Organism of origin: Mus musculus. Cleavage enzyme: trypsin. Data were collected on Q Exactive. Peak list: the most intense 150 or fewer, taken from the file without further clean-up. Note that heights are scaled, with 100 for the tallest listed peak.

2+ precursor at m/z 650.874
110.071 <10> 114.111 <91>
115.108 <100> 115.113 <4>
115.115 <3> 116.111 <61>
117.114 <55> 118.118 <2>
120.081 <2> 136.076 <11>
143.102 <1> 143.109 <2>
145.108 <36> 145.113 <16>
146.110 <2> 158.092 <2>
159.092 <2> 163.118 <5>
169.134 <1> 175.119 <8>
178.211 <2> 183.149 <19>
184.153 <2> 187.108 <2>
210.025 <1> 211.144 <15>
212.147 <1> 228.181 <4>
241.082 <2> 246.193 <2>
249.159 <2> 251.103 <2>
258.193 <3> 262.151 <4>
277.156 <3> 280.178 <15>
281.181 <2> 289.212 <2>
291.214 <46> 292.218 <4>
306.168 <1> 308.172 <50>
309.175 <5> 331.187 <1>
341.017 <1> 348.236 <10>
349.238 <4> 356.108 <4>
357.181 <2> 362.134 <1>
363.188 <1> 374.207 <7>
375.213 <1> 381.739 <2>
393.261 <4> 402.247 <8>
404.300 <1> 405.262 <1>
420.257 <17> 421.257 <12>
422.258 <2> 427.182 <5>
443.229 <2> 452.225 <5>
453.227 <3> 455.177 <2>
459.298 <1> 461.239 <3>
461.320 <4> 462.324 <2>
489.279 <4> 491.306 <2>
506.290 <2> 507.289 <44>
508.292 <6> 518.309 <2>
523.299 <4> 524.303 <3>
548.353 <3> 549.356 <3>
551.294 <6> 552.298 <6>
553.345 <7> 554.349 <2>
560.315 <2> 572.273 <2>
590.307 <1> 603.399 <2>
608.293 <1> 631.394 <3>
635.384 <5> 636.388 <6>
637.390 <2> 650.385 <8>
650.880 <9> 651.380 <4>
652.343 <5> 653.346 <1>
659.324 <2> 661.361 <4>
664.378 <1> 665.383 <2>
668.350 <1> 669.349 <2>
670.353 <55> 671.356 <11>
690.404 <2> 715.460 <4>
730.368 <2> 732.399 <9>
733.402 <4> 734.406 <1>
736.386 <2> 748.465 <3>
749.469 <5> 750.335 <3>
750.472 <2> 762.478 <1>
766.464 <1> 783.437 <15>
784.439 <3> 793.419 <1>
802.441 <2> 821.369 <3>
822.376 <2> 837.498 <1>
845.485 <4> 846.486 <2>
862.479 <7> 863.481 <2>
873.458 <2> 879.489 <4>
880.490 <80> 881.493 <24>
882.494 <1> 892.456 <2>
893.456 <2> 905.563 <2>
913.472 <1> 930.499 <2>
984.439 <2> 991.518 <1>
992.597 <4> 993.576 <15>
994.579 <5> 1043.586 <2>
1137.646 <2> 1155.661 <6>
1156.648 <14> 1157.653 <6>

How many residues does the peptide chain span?
Peptide length = 8 residues.

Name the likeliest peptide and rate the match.
[+144.1021]-YLPIYSEK[+144.1021]
Est. probability: 99%
Other candidates: none

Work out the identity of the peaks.
114.111 → tag reporter
115.108 → tag reporter
115.113 → tag reporter
115.115 → tag reporter
116.111 → tag reporter
117.114 → tag reporter
118.118 → tag reporter iso1
136.076 → immonium Y
145.108 → tag ion
146.110 → tag ion iso1
183.149 → int(LP-CO)
184.153 → int(LP-CO) iso1
211.144 → int(LP)
212.147 → int(LP) iso1
249.159 → int(IY-CO)
251.103 → int(YS)
277.156 → int(IY)
280.178 → a1
281.181 → a1 iso1
291.214 → y1
292.218 → y1 iso1
308.172 → b1
309.175 → b1 iso1
374.207 → int(PIY)
375.213 → int(PIY) iso1
393.261 → a2
402.247 → y2-H2O
420.257 → y2
461.239 → int(PIYS)
489.279 → y3-H2O
507.289 → y3
508.292 → y3 iso1
518.309 → b3
603.399 → a4
631.394 → b4
652.343 → y4-H2O
653.346 → y4-H2O iso1
670.353 → y4
671.356 → y4 iso1
783.437 → y5
784.439 → y5 iso1
862.479 → y6-H2O
863.481 → y6-H2O iso1
880.490 → y6
881.493 → y6 iso1
882.494 → y6 iso2
993.576 → y7
994.579 → y7 iso1

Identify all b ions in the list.
b1, b3 and b4.